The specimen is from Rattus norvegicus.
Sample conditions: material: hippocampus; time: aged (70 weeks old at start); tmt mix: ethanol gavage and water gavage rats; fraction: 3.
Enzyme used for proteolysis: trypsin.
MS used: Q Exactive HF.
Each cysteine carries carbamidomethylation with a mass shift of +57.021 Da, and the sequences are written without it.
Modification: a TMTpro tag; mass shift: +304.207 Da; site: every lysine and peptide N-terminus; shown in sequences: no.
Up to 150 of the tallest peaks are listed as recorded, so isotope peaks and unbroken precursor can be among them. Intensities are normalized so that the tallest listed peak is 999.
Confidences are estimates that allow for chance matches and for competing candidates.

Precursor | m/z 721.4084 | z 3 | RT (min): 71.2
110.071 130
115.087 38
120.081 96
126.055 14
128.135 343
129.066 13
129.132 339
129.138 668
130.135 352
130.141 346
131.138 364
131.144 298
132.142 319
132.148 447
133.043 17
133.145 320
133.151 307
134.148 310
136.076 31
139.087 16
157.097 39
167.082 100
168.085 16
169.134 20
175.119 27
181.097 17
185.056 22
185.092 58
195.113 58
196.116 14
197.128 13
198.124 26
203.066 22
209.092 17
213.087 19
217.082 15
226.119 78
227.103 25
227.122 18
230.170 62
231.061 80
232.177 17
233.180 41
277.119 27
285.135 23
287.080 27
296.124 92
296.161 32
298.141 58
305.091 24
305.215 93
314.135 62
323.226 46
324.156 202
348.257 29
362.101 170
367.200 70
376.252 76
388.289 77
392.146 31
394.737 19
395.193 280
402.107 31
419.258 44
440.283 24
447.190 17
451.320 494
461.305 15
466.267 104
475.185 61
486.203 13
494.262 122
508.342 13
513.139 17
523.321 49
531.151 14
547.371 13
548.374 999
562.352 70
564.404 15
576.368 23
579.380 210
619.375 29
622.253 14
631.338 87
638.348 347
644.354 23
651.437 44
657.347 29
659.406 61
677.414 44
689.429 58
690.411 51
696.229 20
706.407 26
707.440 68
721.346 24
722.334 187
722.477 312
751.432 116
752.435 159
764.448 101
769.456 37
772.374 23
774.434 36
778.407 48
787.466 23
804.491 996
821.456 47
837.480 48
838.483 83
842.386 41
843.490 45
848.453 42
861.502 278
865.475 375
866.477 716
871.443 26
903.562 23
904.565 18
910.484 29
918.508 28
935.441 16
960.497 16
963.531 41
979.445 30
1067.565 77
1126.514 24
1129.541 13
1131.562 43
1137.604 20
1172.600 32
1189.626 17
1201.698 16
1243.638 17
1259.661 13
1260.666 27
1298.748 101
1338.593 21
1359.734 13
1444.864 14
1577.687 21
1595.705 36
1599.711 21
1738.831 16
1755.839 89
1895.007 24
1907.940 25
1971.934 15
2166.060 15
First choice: AFDLNPPEAVPQQK 99%
Modifications: only the fixed ones; Elemental formula: C86[13C]14H158N20[15N]4O28; Calculated mass: 2161.2028 Da; Error: +0.2 ppm
Annotated peaks: 120.081: imm. F, 128.135: reporter, 129.132: reporter, 129.138: reporter, 130.135: reporter, 130.141: reporter, 131.138: reporter, 131.144: reporter, 132.142: reporter, 132.148: reporter, 133.145: reporter, 133.151: reporter, 134.148: reporter, 298.141: PEA internal, 305.215: intact tag, 324.156: PPE internal, 348.257: a1, 376.252: b1, 395.193: PPEA internal, 451.320: y1, 494.262: PPEAV internal, 523.321: b2, 562.352: y2-17, 579.380: y2, 638.348: b3, 689.429: y3-18, 690.411: y3-17, 707.440: y3, 751.432: b4, 787.466: y4-17, 804.491: y4, 837.480: a5, 848.453: b5-17, 865.475: b5, 903.562: y5, 904.565: y5 M+1, 1259.661: b9